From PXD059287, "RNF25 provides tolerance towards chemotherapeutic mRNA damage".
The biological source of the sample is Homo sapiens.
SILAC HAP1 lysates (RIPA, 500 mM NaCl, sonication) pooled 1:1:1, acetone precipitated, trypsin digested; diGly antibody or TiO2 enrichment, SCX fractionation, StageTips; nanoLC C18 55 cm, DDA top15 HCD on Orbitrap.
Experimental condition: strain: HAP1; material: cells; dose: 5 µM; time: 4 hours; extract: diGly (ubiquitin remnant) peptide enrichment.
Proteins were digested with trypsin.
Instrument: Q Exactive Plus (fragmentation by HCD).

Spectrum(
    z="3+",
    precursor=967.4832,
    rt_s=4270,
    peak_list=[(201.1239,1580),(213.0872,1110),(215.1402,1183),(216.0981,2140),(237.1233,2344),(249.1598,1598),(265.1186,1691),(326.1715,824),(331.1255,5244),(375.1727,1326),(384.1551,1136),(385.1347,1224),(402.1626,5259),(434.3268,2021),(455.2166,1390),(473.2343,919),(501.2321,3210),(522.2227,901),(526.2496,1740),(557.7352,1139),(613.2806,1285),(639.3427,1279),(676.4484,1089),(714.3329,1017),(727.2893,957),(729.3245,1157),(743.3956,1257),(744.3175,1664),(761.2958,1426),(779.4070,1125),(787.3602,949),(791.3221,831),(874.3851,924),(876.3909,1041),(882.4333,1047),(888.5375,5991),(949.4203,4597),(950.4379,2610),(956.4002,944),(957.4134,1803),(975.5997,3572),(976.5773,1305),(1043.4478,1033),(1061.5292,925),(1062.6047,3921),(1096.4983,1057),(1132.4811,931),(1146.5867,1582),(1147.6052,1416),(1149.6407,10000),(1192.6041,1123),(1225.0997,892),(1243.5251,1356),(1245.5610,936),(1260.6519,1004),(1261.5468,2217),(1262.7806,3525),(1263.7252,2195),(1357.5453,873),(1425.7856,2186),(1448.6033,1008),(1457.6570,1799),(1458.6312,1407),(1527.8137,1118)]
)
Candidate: TNDAVDGATESAELTYISSSPDEIALVK[Label:2H(4)], 90%
Modified residues: a SILAC label on K28; Molecular formula: C123H194[2H]4N30O50; Theoretical neutral mass: 2899.4124 Da; Error: +5.3 ppm; Intensity explained: 54%; Bond coverage: 12 of 27; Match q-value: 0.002; Species: Homo sapiens; Order taken from the database: T1-N2, D6-A8, T9-A12, E13-T15, Y16-I17, P21-D22, E23-I24, A25-K28
Assignments:
ion	m/z
internal IS	201.1239
internal PD	213.0872
internal LT	215.1402
b2	216.0981
internal TY-CO	237.1233
internal TY	265.1186
b3	331.1255
b4-H2O	384.1551
b4-NH3	385.1347
b4	402.1626
y4	434.3268
internal PDEI	455.2166
a5	473.2343
b5	501.2321
internal PDEIA	526.2496
y6	676.4484
b8-NH3	727.2893
b8	744.3175
y8	888.5375
b10-H2O	956.4002
y10	1062.6047
b12	1132.4811
y11	1149.6407
b13-H2O	1243.5251
y13	1425.7856
b15-H2O	1457.6570
b15-NH3	1458.6312